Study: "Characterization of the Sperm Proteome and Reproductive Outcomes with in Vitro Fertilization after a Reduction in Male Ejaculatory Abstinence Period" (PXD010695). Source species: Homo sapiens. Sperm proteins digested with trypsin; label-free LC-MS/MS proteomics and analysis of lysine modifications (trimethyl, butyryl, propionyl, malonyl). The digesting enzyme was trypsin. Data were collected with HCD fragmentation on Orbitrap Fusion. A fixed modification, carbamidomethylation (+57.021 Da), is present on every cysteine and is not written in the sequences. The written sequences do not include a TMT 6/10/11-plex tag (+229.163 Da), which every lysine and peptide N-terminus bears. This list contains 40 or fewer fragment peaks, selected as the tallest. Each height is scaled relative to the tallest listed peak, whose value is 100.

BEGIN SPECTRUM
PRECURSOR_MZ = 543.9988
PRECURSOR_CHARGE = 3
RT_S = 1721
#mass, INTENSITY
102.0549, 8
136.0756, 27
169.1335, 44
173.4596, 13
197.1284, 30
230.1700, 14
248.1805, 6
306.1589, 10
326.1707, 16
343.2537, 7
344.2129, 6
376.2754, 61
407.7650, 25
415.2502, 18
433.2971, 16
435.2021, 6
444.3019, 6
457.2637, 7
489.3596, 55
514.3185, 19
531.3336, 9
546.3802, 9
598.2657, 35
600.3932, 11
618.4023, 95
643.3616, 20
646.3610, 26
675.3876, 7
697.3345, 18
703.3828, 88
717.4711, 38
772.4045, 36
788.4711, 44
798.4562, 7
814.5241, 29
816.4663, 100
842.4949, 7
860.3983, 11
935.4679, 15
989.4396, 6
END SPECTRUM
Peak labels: 102.0549 imm(E); 169.1335 internal-PV-CO; 197.1284 internal-PV; 230.1700 whole tag; 326.1707 internal-PVE; 343.2537 b1; 376.2754 y1; 407.7650 y5^2; 444.3019 b2; 489.3596 y2; 531.3336 b3; 600.3932 y3-H2O; 618.4023 y3; 646.3610 b4; 675.3876 a5; 703.3828 b5; 717.4711 y4; 788.4711 a6; 798.4562 b6-H2O; 814.5241 y5; 816.4663 b6
Proposed peptide: LTSN[Deamidated]GLPVELK
Match confidence: 0.99
PTMs: deamidation on N4 | Precursor mass error: -0.6 ppm | Matched intensity: 72% | Backbone bonds with an ion: 10 of 10 | Source protein: Leucine-rich repeat-containing protein 18 (LRRC18, Q8N456) | Measured neutral mass: 1628.975 Da | Residues whose order the peaks leave open: none